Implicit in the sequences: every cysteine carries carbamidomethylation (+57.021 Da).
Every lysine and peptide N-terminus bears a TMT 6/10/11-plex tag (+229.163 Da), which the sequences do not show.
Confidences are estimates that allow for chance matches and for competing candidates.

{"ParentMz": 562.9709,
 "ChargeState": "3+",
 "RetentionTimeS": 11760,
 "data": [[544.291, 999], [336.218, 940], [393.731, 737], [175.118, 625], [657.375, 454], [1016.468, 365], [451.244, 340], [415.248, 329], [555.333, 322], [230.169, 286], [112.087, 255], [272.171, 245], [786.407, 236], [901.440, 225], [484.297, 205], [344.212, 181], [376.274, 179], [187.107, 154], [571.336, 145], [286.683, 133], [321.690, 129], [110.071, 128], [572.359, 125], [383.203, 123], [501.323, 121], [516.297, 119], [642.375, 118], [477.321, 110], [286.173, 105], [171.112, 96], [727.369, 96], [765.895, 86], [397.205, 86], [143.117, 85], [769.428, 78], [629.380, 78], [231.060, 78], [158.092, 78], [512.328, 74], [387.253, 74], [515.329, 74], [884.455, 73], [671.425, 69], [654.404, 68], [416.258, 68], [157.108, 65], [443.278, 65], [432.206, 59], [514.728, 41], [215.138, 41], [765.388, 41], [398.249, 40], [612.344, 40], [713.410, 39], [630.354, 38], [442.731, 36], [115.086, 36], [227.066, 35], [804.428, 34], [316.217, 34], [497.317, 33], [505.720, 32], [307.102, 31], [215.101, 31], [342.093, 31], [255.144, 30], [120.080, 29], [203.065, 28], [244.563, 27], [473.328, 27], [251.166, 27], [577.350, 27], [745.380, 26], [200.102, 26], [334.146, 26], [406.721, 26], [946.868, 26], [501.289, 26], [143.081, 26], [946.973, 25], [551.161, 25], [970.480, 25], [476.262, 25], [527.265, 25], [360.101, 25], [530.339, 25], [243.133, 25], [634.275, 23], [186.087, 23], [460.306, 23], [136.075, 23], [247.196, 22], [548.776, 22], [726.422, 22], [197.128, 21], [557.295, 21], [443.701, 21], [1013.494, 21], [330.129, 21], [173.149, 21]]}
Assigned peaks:
112.087 → imm. R-17
143.117 → internal VA-28
157.108 → y1-18
158.092 → y1-17
171.112 → internal VA
175.118 → y1
187.107 → internal DV-28
203.065 → internal DD-28
215.101 → internal DV
215.138 → internal EL-28
230.169 → tag ion
231.060 → internal DD
243.133 → internal EL
251.166 → y4(2+)
286.683 → y5(2+)
316.217 → a1
330.129 → internal DDV
336.218 → y6(2+)
342.093 → internal EDD-18
344.212 → b1
360.101 → internal EDD
387.253 → a2
393.731 → y7(2+)
398.249 → internal AGLR
415.248 → b2
442.731 → y8-17(2+)
451.244 → y8(2+)
484.297 → y4-17
501.323 → y4
516.297 → a3
527.265 → b3-17
544.291 → b3
555.333 → y5-17
557.295 → prec-17(3+)
572.359 → y5
629.380 → a4
654.404 → y6-17
657.375 → b4
671.425 → y6
769.428 → y7-17
884.455 → y8-17
901.440 → b6
1013.494 → y9-17
1016.468 → b7
Putative IDs:
1) NAELEDDVAGLRR | 0.99
Mods: only the fixed ones | Theoretical neutral mass: 1685.8900 Da | Precursor mass error: +0.5 ppm | Intensity explained: 72% | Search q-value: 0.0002 | Measured neutral mass: 1685.891 Da | Stretches of unproven order: G10-R12

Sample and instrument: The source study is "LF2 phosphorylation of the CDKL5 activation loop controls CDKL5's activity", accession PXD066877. The sample material stems from Chlamydomonas reinhardtii. Experimental condition: method: TMT 6-plex, Q Exactive Plus. The digest was prepared with trypsin. The data were collected using HCD fragmentation.